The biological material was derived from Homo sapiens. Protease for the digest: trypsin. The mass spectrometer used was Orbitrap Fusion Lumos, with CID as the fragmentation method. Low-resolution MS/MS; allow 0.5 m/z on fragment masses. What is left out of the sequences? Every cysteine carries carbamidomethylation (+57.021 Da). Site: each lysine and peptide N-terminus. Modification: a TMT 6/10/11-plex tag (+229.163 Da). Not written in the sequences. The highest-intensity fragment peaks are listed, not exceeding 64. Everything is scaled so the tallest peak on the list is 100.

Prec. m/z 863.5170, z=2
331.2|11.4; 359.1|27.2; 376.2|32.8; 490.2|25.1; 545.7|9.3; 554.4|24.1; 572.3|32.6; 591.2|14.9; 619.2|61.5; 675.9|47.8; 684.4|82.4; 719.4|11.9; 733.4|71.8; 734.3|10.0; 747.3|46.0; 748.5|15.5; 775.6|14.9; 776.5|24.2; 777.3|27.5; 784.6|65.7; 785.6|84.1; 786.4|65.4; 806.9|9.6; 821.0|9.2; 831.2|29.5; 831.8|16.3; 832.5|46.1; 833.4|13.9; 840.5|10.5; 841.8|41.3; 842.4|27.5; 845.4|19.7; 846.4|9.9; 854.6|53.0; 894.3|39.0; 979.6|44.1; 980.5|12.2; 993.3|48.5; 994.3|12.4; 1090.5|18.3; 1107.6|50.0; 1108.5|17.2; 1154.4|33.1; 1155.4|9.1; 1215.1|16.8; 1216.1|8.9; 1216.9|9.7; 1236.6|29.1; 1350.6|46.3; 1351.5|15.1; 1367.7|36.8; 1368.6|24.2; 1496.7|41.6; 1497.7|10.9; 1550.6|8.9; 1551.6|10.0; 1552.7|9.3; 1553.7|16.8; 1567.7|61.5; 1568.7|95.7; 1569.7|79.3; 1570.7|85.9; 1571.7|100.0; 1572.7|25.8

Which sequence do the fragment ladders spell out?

Precursor: m/z 863.5170; charge: 2+; neutral mass: 1725.019 Da.

y-ion ladder, read starting at the C-terminus, from H2O plus a proton (19.018):
y1 376.2: +357.2 = K(+229.16)
y2 733.4: +357.2 = K(+229.16)
y3 832.5: +99.1 = V
y4 979.6: +147.1 = F
y5 1107.6: +128.0 = Q
y6 1236.6: +129.0 = E
y7 1367.7: +131.1 = M
MH+ exceeds the last y ion by 358.3, corresponding to E with the terminal +229.16

From a start of one proton (1.007), the b ions read from the N-terminal end:
b1 359.1: +358.1 = E with the terminal +229.16
b3 619.2: +260.1 = tentatively E + M, or F + L/I, or L/I + M(+15.99), or P + Y, order unknown
b4 747.3: +128.1 = Q
b5 894.3: +147.0 = F
b6 993.3: +99.0 = V
b7 1350.6: +357.3 = K(+229.16)
From the final b ion to the whole peptide (MH+ minus water): 357.4 = K(+229.16)

Peptide: EMEQFVKK | calculated mass: 1725.010 Da.

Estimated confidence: very strong, 99%
Fragment assignments: 376.2: y1 | 733.4: y2 | 832.5: y3 | 979.6: y4 | 1107.6: y5 | 554.4: y5^2+ | 1236.6: y6 | 1367.7: y7 | 684.4: y7^2+ | 359.1: b1 | 619.2: b3 | 747.3: b4 | 894.3: b5 | 993.3: b6 | 1350.6: b7 | 675.9: b7^2+ | 1090.5: y5-17 | 331.2: a1 | 591.2: a3 | 490.2: b2 or y4^2+ | 854.6: precursor-18^2+ | 734.3: y2 13C | 833.4: y3 13C | 980.5: y4 13C | 994.3: b6 13C | 1108.5: y5 13C | 1351.5: b7 13C | 1368.6: y7 13C